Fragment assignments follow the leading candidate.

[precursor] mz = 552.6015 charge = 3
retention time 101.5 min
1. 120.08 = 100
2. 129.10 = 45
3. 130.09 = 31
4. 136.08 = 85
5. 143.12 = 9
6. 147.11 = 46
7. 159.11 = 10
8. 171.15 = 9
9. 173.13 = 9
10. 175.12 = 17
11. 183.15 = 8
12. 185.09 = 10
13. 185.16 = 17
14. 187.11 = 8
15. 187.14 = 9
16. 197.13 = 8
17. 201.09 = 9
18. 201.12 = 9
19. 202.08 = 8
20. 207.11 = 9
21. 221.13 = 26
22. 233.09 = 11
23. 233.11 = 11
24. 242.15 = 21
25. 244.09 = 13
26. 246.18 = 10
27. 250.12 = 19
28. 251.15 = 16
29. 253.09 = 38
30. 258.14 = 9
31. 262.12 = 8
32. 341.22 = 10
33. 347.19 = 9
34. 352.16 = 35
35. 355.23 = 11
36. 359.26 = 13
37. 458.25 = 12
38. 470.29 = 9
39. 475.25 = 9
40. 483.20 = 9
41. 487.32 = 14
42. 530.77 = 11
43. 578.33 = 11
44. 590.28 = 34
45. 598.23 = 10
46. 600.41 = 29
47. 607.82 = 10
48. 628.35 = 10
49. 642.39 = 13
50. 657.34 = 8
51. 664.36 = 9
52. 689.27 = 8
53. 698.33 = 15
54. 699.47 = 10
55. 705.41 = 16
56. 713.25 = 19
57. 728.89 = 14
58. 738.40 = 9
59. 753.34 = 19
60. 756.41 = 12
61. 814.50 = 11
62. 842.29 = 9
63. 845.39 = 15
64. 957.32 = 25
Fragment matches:
147.11 y_1
129.10 y_1-H2O
253.09 b_2
352.16 b_3
130.09 y_1-NH3
600.41 y_5
957.32 b_8
713.25 b_6
487.32 y_4
359.26 y_3
355.23 internal IQL
814.50 y_7
699.47 y_6
598.23 b_5
341.22 internal VIQ
246.18 y_2
483.20 b_4
470.29 y_4-NH3
842.29 b_7
Candidate sequences:
1) DHVMDDEDVIQLVK	0.99
Mods: none
Formula: C70H114N18O26S
Mass error: -2.8 ppm
Bonds covered: 12 of 13
Protein's organism: Sparus aurata
Stretches of unproven order: D1-H2

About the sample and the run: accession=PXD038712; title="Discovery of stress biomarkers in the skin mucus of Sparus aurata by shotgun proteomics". The analysed material came from Sparus aurata. Experimental condition: material: skin mucus; treatment: hypoxia. Digest: trypsin. MS/MS acquired on Q Exactive.